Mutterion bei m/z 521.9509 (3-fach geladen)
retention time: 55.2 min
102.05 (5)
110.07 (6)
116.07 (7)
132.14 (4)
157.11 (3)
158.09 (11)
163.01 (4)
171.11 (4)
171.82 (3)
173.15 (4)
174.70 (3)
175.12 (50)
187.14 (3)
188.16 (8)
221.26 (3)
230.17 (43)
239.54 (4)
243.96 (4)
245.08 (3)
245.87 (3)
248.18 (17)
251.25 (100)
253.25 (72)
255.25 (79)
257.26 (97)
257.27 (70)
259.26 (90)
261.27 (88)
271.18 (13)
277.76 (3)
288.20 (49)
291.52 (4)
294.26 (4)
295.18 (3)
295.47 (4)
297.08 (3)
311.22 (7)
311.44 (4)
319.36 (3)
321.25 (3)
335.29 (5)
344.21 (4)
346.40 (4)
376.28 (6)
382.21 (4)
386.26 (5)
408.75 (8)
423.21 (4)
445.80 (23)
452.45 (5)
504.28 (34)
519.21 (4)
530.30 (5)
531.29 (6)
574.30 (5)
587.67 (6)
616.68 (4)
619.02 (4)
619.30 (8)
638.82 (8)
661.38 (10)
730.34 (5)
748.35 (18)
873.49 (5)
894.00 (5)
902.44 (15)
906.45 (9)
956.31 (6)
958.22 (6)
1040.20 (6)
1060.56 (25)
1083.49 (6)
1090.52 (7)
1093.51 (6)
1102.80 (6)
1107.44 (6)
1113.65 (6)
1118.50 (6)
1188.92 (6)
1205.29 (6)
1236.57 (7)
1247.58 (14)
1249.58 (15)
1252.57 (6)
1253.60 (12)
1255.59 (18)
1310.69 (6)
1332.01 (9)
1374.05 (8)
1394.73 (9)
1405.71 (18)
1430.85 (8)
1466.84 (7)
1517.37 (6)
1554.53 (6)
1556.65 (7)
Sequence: (tmt)-NK(tmt)DEDSELR
Match probability: 90%
Mods: a TMT 6/10/11-plex tag on the N-terminus and a TMT 6/10/11-plex tag on K2
Elemental formula: C59[13C]8H112N16[15N]2O24
Mass error: +0.2 ppm
Explained intensity: 21%
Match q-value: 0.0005
Neutral mass: 1562.831 Da
Order not fixed by the main ion series: K2-D3
Assigned peaks: y1 175.12, y2 288.20, y4 504.28, y5 619.30, y6 748.35, b1 344.21, b3++ 408.75, b5 1060.56, b6++ 574.30, b7++ 638.82, y1-H2O 157.11, y1-NH3 158.09, y2-NH3 271.18, y6-H2O 730.34, Imm-E 102.05, intact tag 230.17

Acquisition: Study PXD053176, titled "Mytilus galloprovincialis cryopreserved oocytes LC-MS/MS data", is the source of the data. Organism(s): Mytilus galloprovincialis. Sample details: material: oocytes; multiplexed conditions: seawater control, DMSO 1.5 M, ethylene glycol 1.5 M, each cryoprotectant with flash freezing or monitored slow freezing; fraction: 7. Enzyme: trypsin. Measurements were performed with LTQ Orbitrap Elite as the instrument.